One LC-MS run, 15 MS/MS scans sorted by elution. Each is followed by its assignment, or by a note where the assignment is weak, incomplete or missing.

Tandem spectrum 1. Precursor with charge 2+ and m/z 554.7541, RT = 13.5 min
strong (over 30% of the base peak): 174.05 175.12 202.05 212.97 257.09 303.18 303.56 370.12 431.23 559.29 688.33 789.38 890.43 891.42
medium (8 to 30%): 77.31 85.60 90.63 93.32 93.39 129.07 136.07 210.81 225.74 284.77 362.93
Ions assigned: none
Ranking: unassigned

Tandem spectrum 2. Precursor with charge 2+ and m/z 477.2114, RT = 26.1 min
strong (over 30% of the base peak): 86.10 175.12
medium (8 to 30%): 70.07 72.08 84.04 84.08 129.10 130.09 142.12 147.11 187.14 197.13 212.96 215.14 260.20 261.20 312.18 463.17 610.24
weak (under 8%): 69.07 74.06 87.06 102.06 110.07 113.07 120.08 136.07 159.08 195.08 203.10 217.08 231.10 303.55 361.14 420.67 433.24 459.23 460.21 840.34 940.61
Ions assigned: none
Ranking: no peptide assigned

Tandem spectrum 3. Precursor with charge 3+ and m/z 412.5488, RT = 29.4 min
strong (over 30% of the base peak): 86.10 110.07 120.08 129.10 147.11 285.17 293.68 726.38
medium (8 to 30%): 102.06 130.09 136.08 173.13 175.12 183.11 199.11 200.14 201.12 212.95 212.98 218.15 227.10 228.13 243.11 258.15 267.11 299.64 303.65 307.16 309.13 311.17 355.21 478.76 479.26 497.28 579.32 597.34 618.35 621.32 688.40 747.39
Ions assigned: none
Ranking: unassigned

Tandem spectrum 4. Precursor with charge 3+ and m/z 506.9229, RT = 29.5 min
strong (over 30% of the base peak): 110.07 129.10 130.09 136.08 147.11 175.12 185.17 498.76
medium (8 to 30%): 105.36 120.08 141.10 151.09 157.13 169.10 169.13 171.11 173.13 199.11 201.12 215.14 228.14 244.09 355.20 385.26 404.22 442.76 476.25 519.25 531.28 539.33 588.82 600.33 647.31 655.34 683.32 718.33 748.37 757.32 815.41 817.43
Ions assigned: none
Ranking: no confident match

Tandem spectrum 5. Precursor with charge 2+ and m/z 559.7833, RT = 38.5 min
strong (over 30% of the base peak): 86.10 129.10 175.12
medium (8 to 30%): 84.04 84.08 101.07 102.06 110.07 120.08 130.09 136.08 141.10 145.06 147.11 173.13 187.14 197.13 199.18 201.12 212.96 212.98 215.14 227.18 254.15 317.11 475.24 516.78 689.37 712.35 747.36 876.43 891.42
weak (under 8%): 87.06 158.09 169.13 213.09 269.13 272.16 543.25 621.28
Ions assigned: 175.12 y1 | 475.24 y3 | 689.37 y5 | 145.06 b2 | 317.11 b4 | 158.09 y1-NH3 | 86.10 immonium L/I | 110.07 immonium H | 136.08 immonium Y
Ranking:
#1 SGGDLTLHYR (confidence 75%)
#2 anything else (confidence 25%)

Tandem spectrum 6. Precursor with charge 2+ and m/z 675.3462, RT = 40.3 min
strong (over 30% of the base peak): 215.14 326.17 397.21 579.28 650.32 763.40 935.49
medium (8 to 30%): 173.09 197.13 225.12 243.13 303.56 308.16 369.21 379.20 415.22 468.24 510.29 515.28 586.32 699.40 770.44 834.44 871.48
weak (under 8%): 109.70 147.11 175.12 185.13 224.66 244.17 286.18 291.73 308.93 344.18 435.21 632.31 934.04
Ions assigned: none
Ranking: no confident match

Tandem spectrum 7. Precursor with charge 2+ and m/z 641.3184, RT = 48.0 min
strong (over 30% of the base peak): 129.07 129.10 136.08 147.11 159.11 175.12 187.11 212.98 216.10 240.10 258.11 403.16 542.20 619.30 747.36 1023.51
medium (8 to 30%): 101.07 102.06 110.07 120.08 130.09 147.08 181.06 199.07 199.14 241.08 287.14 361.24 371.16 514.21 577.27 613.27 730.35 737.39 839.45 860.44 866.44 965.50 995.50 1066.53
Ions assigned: none
Ranking: no peptide assigned

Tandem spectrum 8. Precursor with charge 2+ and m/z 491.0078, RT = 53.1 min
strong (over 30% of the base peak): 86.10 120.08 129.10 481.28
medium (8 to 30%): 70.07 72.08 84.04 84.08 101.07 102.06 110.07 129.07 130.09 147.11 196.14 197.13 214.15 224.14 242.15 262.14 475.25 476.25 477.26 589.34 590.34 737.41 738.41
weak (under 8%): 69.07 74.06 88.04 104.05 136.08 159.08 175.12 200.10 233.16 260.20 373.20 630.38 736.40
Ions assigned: none
Ranking: not identified

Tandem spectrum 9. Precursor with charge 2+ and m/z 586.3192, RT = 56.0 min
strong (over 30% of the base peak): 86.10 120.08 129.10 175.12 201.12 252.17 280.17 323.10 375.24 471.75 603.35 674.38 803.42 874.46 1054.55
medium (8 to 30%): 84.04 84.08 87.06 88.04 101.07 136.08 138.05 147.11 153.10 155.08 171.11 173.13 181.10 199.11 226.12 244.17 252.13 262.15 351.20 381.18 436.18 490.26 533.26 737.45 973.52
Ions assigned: none
Ranking: not identified

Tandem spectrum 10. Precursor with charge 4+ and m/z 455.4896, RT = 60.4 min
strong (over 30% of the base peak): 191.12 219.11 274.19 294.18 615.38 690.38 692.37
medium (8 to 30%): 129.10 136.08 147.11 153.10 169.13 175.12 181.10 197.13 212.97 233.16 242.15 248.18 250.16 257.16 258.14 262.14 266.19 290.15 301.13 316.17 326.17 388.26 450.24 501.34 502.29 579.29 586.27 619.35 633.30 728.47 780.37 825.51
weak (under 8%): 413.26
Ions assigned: none
Ranking: none found

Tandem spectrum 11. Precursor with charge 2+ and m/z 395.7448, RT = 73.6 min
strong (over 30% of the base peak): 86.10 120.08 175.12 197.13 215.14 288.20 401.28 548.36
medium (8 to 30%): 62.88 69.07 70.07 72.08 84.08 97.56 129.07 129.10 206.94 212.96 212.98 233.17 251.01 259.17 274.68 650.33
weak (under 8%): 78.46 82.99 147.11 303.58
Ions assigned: none
Ranking: unidentified

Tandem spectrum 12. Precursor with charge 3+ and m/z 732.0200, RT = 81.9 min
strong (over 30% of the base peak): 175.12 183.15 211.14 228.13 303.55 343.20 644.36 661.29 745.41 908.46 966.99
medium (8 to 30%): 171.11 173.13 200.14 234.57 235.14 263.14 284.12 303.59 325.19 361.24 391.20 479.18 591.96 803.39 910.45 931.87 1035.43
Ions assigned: none
Ranking: unknown

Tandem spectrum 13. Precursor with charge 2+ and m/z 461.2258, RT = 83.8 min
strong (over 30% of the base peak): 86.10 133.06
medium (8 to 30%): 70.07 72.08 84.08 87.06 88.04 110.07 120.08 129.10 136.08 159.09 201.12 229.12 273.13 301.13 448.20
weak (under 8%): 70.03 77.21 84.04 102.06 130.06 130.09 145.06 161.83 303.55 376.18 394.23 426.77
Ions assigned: none
Ranking: not identified

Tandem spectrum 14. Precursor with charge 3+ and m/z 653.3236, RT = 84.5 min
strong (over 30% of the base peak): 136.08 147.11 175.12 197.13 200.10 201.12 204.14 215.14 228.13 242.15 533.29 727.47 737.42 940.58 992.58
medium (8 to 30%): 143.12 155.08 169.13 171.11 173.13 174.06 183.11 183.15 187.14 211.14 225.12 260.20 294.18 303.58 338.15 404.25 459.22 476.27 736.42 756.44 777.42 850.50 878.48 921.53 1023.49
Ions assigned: none
Ranking: none found

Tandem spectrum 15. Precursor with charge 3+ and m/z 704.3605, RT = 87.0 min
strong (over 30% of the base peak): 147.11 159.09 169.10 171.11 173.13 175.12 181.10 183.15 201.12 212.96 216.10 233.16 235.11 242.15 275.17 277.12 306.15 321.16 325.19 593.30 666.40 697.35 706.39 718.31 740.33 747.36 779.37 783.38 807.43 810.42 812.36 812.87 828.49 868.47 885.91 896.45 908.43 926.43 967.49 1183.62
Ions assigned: none
Ranking: no confident match

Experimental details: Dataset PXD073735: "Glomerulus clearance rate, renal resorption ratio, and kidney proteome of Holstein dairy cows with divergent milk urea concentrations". The biological material was derived from Bos taurus. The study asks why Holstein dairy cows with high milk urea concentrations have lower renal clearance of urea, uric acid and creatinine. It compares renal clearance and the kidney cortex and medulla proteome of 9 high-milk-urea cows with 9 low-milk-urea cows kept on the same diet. Experimental condition: strain: German Holstein; material: kidney cortex and medulla; medium: total mixed ration, 15% crude protein. Protein cleavage by trypsin. Tandem mass spectra were obtained on Q Exactive HF.